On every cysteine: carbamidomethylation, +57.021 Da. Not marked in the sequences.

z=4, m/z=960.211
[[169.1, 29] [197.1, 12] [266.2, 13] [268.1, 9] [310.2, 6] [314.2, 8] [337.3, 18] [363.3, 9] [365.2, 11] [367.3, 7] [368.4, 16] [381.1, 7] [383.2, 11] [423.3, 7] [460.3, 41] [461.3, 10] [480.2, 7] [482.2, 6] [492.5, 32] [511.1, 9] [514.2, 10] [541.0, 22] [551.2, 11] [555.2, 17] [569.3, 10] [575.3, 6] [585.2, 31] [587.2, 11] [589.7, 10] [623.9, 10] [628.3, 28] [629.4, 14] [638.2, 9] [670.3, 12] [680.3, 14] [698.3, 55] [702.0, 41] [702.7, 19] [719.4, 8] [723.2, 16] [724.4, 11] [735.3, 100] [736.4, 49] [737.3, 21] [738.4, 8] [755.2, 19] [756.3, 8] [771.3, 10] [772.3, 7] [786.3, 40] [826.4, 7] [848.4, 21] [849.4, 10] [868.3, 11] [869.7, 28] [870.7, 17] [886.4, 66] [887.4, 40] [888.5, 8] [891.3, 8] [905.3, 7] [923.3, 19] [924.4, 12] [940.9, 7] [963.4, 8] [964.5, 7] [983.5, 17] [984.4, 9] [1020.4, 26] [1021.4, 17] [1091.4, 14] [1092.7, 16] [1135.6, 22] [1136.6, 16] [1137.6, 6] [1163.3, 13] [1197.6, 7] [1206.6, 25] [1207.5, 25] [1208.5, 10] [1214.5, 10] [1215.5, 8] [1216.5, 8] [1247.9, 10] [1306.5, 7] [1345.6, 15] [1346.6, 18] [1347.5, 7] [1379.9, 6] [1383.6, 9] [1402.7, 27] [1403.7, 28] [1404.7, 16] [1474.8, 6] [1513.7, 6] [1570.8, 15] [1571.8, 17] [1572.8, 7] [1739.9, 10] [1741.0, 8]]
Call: DPPAVENYPPPPAPAPTDGSEPAPAPVADGDIPSQFTR
Match probability: 0.99
Modified residues: none; Elemental formula: C171H253N43O58; Monoisotopic mass: 3836.8170 Da; Share of listed intensity explained: 46%; Backbone bonds with an ion: 19 of 37; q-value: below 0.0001; Source protein: Protein Smaug homolog 2 (SAMD4B, Q5PRF9); Residues: 440-477; Order not shown by the fragments: D1-P3, E6-Y8, P11-A13, P14-A15, P16-A23, P24-A25, P26-V27, F36-R38
What each peak is:
mz,ion
310.2,b3
368.4,y6++
381.1,b4
423.3,y3
480.2,b5
482.2,y8++
492.5,b9++
551.2,y4
638.2,y5
702.0,y13++
735.3,y6
736.4,y6 M+1
786.3,y15++
848.4,y7
849.4,y7 M+1
868.3,b8-H2O
886.4,b8
887.4,b8 M+1
963.4,y8
983.5,b9
984.4,b9 M+1
1020.4,y9
1021.4,y9 M+1
1135.6,y10
1136.6,y10 M+1
1163.3,y23++
1206.6,y11
1345.6,b13
1379.9,y28++
1402.7,y13
1403.7,y13 M+1
1513.7,b15
1570.8,y15
1571.8,y15 M+1

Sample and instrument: The study's record names Homo sapiens and Human coronavirus OC43. Recorded for this sample: strain: HEK293; material: cells. Digestion: trypsin. Mass spectrometer Orbitrap Fusion Lumos, fragmentation HCD. MS2 resolution: low (0.5 m/z tolerance).